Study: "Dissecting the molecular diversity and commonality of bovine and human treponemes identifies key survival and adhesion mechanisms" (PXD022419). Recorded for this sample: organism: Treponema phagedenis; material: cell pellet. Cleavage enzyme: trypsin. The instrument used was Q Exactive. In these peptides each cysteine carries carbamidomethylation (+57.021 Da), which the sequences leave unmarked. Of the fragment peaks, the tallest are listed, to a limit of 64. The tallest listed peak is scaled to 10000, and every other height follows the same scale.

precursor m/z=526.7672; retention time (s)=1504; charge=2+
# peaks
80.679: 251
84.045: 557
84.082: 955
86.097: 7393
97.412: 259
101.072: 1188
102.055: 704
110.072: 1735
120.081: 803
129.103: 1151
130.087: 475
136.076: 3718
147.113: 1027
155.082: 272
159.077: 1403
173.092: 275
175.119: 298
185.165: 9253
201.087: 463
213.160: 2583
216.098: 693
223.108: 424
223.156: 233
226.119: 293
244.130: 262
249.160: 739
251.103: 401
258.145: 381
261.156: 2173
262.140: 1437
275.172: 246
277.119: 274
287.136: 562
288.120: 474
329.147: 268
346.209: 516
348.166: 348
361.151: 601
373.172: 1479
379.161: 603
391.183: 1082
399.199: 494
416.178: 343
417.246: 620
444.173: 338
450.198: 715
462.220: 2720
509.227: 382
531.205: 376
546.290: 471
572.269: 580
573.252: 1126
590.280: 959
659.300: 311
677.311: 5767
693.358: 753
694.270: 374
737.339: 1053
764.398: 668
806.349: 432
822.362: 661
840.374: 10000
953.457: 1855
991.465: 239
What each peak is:
84.05  immonium E-H2O
84.08  immonium K-NH3
86.10  immonium L/I
101.07  immonium Q
102.06  immonium E
129.10  y1-H2O+
130.09  y1-NH3+
136.08  immonium Y
147.11  y1+
173.09  internal AE-CO
185.17  a2+
201.09  internal AE
213.16  b2+
216.10  internal SQ
223.11  internal YS-CO
244.13  y2-H2O+
251.10  internal YS
262.14  y2+
287.14  internal SQA
329.15  internal QAE
361.15  internal YSQ-H2O
373.17  y3-H2O+
379.16  internal YSQ
391.18  y3+
416.18  internal SQAE
444.17  internal QAED
450.20  internal YSQA
462.22  y4+
572.27  y5-H2O+
573.25  y5-NH3+
590.28  y5+
659.30  y6-H2O+
677.31  y6+
822.36  y7-H2O+
840.37  y7+
953.46  y8+
Proposed peptides:
#1 VLYSQAEDK, probability 99%
Monoisotopic mass: 1051.5186 Da
Precursor error: +1.2 ppm
Share of listed intensity explained: 79%
Backbone bonds with an ion: 8 of 8
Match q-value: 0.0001
Measured neutral mass: 1051.520 Da
Further peaks fit a co-eluting peptide: SAEAFEAAQK (2+), giving b2+ 159.08, y2+ 275.17, b3+ 288.12, y3+ 346.21, y4+ 417.25, y5+ 546.29, y6+ 693.36, y7+ 764.40